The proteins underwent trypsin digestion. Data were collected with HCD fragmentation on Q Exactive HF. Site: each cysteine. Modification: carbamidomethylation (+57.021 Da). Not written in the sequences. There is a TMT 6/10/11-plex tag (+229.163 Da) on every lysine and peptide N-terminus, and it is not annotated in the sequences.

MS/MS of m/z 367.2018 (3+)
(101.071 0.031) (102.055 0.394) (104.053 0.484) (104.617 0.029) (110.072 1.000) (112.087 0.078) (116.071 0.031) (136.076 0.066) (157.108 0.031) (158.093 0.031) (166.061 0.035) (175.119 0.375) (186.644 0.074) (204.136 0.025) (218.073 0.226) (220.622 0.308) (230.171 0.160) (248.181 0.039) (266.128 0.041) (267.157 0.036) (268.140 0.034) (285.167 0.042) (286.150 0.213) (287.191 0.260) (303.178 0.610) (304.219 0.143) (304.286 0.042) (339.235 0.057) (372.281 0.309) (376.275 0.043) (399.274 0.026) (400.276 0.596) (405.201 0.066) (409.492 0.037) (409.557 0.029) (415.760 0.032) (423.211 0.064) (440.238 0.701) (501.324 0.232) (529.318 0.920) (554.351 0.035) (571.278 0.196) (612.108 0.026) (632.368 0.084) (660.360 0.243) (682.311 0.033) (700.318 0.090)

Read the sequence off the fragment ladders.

The precursor ion (m/z 367.2018, charge 3+) has a neutral mass of 1098.584 Da.

y series, read from the C-terminus, beginning at water plus a proton (19.018):
y1 175.119: +156.101 = R
y2 303.178: +128.059 = Q
y3 440.238: +137.060 = H
y4 571.278: +131.040 = M
y5 700.318: +129.040 = E
Mass difference, last y ion to MH+: 399.27 = a gap consistent with A + V, or G + L/I, after taking off the terminal +229.16

b series, reading in from the N-terminus, initial value a proton (1.007):
b1 287.191: +286.184 = G with the terminal +229.16
b2 400.276: +113.085 = L/I
b3 529.318: +129.042 = E
b4 660.360: +131.042 = M
Step from the final b ion to the whole peptide (MH+ - H2O): 421.22 = a stretch that the mass alone does not identify

The peptide comes out as GIEMHQR, calculated mass 1098.581 Da. These steps cannot tell L from I.

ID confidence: confident
Ion assignments: 110.072: Imm-H, 529.318: b3, 440.238: y3, 303.178: y2, 400.276: b2, 104.053: Imm-M, 102.055: Imm-E, 175.119: y1, 372.281: a2, 220.622: y3++, 287.191: b1, 660.360: b4, 501.324: a3, 286.150: y2-NH3, 571.278: y4, 230.171: whole tag, 700.318: y5, 632.368: a4, 112.087: Imm-R-NH3, 423.211: y3-NH3, 285.167: y2-H2O, 266.128: internal-HQ, 682.311: y5-H2O, 157.108: y1-H2O, 101.071: Imm-Q, 158.093: y1-NH3